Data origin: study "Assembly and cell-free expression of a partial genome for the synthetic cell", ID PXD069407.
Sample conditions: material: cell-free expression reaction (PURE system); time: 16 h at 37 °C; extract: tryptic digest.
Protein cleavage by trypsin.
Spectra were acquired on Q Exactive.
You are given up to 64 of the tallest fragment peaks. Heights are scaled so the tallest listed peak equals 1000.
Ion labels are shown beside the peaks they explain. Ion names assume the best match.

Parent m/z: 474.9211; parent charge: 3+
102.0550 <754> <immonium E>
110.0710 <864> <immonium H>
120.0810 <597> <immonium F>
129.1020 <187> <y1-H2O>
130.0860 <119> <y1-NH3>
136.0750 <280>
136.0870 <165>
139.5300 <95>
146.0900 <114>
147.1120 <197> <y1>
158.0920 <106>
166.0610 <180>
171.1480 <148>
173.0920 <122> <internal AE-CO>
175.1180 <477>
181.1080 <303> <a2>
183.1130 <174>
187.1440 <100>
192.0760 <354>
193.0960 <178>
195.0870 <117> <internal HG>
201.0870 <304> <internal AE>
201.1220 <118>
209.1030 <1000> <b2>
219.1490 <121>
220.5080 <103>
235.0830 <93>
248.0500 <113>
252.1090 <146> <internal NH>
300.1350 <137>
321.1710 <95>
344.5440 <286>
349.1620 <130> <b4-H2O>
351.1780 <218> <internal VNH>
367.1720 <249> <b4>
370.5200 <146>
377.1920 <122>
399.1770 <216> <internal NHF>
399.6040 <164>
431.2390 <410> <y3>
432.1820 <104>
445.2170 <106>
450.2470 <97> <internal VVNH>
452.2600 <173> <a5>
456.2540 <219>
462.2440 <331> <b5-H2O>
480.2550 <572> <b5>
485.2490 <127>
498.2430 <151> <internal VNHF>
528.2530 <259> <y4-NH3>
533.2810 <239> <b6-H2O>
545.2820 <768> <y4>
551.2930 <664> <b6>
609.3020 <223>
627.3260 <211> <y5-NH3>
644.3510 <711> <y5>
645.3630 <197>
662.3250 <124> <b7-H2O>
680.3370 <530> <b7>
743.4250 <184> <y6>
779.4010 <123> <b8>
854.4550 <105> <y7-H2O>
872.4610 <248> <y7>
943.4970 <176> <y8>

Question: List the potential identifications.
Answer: AHGTIAEVVNHFK
Chance of being right: 99%

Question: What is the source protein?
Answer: 1-acyl-sn-glycerol-3-phosphate acyltransferase (plsC, P26647, Escherichia coli), residues 124 to 136.

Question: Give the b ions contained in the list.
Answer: b2, b4, b5, b6, b7 and b8.